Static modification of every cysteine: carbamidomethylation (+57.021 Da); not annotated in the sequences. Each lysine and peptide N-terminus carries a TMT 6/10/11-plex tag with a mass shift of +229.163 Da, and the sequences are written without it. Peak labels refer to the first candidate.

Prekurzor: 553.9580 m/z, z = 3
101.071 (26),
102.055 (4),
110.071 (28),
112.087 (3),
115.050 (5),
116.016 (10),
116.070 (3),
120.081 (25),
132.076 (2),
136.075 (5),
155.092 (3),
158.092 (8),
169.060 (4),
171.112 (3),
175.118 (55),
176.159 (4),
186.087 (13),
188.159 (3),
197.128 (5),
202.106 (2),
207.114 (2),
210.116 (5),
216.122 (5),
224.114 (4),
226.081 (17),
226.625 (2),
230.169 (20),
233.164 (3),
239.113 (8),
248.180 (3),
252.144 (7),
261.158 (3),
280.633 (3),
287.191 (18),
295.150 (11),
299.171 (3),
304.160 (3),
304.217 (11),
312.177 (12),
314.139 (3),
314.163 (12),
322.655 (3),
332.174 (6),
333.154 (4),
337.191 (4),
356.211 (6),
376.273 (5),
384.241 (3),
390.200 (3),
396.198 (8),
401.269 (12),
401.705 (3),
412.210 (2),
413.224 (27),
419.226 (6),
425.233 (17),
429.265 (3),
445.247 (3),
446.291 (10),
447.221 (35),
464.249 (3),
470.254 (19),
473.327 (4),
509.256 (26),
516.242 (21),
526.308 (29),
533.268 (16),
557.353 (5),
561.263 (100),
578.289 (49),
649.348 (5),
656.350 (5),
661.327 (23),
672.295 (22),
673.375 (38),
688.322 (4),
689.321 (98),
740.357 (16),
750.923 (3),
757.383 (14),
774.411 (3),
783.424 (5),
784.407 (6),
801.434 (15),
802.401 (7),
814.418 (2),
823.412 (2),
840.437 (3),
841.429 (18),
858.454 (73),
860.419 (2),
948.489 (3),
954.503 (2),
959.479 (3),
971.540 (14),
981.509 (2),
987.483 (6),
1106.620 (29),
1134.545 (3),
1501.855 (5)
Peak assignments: y1 +R = 175.118 | y2 +H = 312.177 | y3 +T = 413.224 | y3(2+) = 207.114 | y4 +L = 526.308 | y5 +F = 673.375 | y5(2+) = 337.191 | y6 +Q = 801.434 | y7 +G = 858.454 | y8 +L = 971.540 | b1 +G = 287.191 | b2 +C = 447.221 | b3 +N = 561.263 | b4 +Q = 689.321 | b5 +L = 802.401 | b7 +GQ = 987.483 | b8 +F = 1134.545 | y1-17 = 158.092 | y2-17 = 295.150 | y3-17 = 396.198 | y5-17 = 656.350 | y6-18 = 783.424 | y7-18 = 840.437 | y8-17 = 954.503 | b4-17 = 672.295 | a2 = 419.226 | a3 = 533.268 | a4 = 661.327 | a5 = 774.411 | internal LG = 171.112 | internal GQ = 186.087 | internal FL-28 = 233.164 | internal TH = 239.113 | internal FL = 261.158 | internal QLG = 299.171 | internal GQF = 333.154 | Q immonium = 101.071 | H immonium = 110.071 | R-17 immonium = 112.087 | F immonium = 120.081 | intact tag = 230.169
Likeliest peptide: GCNQLGQFLTHR (secure, 99%)
Chemical formula: C68[13C]4H115N22[15N]O20S
Precursor mass error: +0.5 ppm
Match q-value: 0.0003
Protein: AP-2 complex subunit alpha (NEMVEDRAFT_v1g236331, A7RH33)
Location: 329-340
Taxon: Nematostella vectensis
Order taken from the database: none

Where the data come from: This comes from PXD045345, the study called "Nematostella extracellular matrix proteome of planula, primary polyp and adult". The sample was sourced from Nematostella vectensis. Peptides were generated by digestion with trypsin. The mass spectrometer was Q Exactive.